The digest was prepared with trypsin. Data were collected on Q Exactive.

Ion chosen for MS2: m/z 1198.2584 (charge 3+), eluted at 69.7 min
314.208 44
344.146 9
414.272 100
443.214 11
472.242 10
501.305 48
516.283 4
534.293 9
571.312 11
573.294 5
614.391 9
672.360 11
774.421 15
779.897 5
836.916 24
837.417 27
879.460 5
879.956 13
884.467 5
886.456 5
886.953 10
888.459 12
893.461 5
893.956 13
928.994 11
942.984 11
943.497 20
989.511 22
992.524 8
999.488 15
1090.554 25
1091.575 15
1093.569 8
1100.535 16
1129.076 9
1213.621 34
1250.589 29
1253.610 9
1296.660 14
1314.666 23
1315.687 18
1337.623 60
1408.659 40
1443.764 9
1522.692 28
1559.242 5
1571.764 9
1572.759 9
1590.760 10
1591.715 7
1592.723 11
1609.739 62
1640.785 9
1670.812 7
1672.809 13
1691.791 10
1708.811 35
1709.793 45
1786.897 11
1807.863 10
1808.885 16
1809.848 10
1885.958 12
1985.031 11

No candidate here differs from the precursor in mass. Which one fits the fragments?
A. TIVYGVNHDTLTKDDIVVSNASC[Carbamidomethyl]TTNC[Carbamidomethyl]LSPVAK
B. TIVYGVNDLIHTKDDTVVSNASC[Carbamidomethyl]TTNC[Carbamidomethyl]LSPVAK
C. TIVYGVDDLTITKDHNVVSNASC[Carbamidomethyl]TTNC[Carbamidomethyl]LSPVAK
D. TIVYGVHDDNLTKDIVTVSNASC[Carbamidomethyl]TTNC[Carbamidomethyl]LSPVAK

Pick A, TIVYGVNHDTLTKDDIVVSNASC[Carbamidomethyl]TTNC[Carbamidomethyl]LSPVAK. Matched fragment ions of the b and y series: 26 for A, 19 for B, 19 for C and 19 for D.

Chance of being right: 99%
Annotation: {"414.272": "y4", "1609.739": "y15", "1337.623": "y12", "501.305": "y5", "314.208": "b3", "1408.659": "y13", "1708.811": "y16", "1213.621": "b11", "1250.589": "y11", "1522.692": "y14", "837.417": "b15(2+) isotope", "1090.554": "y10", "836.916": "b15(2+)", "1314.666": "b12", "989.511": "y9", "1100.535": "b10", "774.421": "y7", "999.488": "b9", "1296.660": "b12-H2O", "1672.809": "b15", "888.459": "y8", "942.984": "b17(2+)", "1592.723": "y15-NH3", "443.214": "int(DDIV)", "1691.791": "y16-NH3", "472.242": "int(KDDI)", "1807.863": "y17", "344.146": "int(DDI)", "534.293": "b5", "614.391": "y6", "992.524": "b18(2+)", "1591.715": "y15-H2O", "893.461": "b16(2+)", "884.467": "b8", "516.283": "b5-H2O"}